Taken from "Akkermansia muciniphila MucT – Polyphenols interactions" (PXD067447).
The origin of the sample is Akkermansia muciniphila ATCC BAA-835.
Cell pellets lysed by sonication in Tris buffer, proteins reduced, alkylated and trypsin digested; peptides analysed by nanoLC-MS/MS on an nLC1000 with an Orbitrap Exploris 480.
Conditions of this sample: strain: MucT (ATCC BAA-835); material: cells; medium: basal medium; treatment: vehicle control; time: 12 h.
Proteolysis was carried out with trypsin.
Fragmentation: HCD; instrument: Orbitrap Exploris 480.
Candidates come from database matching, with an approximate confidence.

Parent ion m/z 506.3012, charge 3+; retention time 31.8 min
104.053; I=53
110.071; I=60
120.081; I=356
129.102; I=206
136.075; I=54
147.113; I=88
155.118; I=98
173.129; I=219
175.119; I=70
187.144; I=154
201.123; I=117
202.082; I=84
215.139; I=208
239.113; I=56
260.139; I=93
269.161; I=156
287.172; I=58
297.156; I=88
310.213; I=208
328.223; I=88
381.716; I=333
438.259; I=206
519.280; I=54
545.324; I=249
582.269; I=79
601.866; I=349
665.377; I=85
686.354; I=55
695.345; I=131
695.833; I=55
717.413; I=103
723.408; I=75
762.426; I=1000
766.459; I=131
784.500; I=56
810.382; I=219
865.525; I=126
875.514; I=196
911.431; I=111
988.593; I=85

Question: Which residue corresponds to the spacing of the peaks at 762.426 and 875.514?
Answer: Gap 113.088: leucine or isoleucine (L/I), residue mass 113.084.

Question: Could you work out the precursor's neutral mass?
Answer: Computed: 1515.882 Da. Method: (m/z − 1.00728) × 3.

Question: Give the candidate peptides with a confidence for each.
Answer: GGSILTILPSKQFR, probability 0.99

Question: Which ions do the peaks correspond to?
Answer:
| m/z | ion |
|---|---|
| 175.119 | y1 |
| 665.377 | y5 |
| 762.426 | y6 |
| 381.716 | y6 2+ |
| 875.514 | y7 |
| 438.259 | y7 2+ |
| 988.593 | y8 |
| 545.324 | y9 2+ |
| 601.866 | y10 2+ |
| 202.082 | b3 |
| 297.156 | b4-H2O |
| 173.129 | internal SI-CO |
| 187.144 | internal LT-CO |
| 201.123 | internal SI |
| 215.139 | internal LT |
| 310.213 | internal ILT-H2O |
| 328.223 | internal ILT |
| 120.081 | imm(F) |

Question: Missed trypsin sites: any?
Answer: No cut occurred after K11, so the count is 1.

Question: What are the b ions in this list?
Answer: b3.

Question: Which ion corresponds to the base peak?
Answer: m/z 762.426 is due to y6, that is, the last 6 residues (PSKQFR), charge 1+.

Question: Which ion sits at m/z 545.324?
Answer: The ion observed at m/z 545.324 is y9 2+. It represents the last 9 residues (TILPSKQFR), charge 2+.